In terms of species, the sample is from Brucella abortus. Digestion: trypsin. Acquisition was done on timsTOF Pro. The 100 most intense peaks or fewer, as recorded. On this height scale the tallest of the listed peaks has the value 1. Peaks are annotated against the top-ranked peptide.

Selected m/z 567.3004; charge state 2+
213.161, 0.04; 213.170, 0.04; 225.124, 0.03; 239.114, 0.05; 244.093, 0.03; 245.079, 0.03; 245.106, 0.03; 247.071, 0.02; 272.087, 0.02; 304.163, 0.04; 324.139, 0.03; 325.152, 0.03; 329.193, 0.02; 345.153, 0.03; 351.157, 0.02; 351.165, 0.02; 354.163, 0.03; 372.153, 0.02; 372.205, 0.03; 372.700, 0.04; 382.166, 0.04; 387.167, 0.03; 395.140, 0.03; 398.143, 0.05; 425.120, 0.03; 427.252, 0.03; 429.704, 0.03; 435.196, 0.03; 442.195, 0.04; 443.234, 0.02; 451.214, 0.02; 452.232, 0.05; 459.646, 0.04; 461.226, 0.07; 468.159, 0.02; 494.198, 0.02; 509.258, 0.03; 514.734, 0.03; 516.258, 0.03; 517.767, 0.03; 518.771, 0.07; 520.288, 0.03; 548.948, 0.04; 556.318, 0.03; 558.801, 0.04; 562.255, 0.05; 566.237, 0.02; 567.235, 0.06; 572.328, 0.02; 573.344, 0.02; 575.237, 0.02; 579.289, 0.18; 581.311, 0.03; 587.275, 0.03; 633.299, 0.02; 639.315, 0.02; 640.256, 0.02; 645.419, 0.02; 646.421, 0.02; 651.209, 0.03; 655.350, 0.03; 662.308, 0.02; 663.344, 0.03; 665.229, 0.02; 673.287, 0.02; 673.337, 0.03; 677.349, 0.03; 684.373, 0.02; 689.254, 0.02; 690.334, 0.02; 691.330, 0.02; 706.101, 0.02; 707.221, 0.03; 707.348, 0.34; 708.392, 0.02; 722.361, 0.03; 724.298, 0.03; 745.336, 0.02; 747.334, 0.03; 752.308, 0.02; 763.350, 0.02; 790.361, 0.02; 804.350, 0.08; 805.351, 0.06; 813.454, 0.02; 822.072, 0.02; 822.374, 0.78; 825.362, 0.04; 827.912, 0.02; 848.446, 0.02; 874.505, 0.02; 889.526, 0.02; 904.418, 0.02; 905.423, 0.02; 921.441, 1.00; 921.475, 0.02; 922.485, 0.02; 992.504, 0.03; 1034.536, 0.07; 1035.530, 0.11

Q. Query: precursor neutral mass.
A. 1132.586 Da [(m/z − 1.00728) × 2].

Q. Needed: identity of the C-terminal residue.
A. The residue is arginine (R).

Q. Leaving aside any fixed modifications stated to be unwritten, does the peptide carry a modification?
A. No, none.

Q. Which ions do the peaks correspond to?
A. 304.163 y2, 579.289 y4, 707.348 y5, 822.374 y6, 921.441 y7, 461.226 y7^2+, 1034.536 y8, 517.767 y8^2+, 213.161 b2, 427.252 b4, 562.255 y4-NH3, 904.418 y7-NH3, 509.258 y8-NH3^2+, 244.093 internal DQ, 372.153 internal DQQ, 905.423 y7-NH3 isotope

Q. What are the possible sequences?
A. VLVDQQFER
Estimated probability: 0.99

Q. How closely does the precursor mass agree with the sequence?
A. Computed m/z 567.3011, giving -1.3 ppm error.